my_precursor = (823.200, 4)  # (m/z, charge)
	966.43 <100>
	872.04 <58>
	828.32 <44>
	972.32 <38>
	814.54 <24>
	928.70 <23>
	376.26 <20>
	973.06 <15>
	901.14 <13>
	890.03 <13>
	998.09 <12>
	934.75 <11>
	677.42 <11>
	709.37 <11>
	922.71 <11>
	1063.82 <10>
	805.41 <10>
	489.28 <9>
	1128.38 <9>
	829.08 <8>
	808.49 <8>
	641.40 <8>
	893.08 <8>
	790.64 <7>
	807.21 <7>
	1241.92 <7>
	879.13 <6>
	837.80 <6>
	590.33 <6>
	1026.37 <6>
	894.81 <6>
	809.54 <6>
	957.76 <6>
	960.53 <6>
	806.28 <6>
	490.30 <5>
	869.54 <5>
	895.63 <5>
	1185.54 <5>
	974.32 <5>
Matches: {"[+229.1629]-LC[+125.0477]EEEAVIADK[+229.1629]NNIENLMSTLK[+229.1629]": "99%"}
Formula: C134[13C]12H244N31[15N]3O46S2 | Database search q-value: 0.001 | Protein match: Dystonin (Dst, Q91ZU6) | Location: 1194-1215 | Residues whose order the peaks leave open: L1-K11, N12-I14, E15-N16
Peak annotations:
  376.26 y1
  489.28 y2
  590.33 y3
  677.42 y4
  808.49 y5
  893.08 b11 2+
  998.09 b13-H2O 2+
  1063.82 b14 2+
  1128.38 b15 2+ or b7
  1185.54 b16 2+

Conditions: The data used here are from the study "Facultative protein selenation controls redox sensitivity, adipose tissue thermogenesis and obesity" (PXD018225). The sample was obtained from Mus musculus. The proteins had been digested by trypsin. Instrument and fragmentation method: LTQ Orbitrap Velos, CID. The fragment scans are low resolution (about ±0.5 m/z).